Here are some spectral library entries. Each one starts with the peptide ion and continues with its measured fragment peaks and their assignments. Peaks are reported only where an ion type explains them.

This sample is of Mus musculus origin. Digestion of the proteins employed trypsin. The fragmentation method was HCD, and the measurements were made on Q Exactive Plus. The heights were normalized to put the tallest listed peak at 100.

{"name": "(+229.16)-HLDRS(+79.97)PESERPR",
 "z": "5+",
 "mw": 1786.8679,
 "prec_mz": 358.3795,
 "moz": [110.072, 112.087, 175.119, 184.119, 214.640, 230.170, 251.152, 272.172, 322.677, 338.785, 367.229, 378.195, 387.198, 435.726],
 "RelativeIntensity": [68.0, 29.2, 59.8, 21.1, 14.8, 100.0, 18.0, 28.9, 23.1, 21.0, 35.9, 13.0, 14.2, 36.7],
 "assignment": ["imm. H", "imm. R-NH3", "y1", "b1++", "y3++", "whole tag", "b4+++", "y2", "y5++", "parent-H3PO4^5", "b1", "y6-H2O++", "y6++", "y7++"]}
Probability: 85%